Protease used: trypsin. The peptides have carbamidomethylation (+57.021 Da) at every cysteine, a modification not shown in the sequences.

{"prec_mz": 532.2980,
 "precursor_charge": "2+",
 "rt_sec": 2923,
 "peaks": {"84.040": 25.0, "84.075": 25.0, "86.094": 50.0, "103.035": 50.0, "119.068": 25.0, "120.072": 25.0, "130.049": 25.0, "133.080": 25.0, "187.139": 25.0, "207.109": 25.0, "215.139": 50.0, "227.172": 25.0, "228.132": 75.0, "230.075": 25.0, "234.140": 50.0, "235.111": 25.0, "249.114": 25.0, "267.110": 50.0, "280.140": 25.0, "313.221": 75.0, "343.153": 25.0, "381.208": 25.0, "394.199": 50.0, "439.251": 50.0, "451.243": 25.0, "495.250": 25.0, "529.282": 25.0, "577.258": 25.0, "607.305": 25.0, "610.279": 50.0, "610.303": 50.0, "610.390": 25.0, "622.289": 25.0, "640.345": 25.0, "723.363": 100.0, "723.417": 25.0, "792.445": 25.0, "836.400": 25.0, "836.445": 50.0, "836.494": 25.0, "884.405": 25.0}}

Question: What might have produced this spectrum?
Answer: GGLILDNFSK (0.99)

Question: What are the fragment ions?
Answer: [(234.140, "y2+"), (381.208, "y3+"), (495.250, "y4+"), (610.279, "y5+"), (723.363, "y6+"), (836.445, "y7+"), (228.132, "b3+"), (86.094, "L/I immonium")]

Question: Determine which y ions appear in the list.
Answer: y2, y3, y4, y5, y6 and y7.

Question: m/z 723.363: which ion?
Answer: m/z 723.363 is labelled y6+, which refers to the last 6 residues (LDNFSK), charge 1+.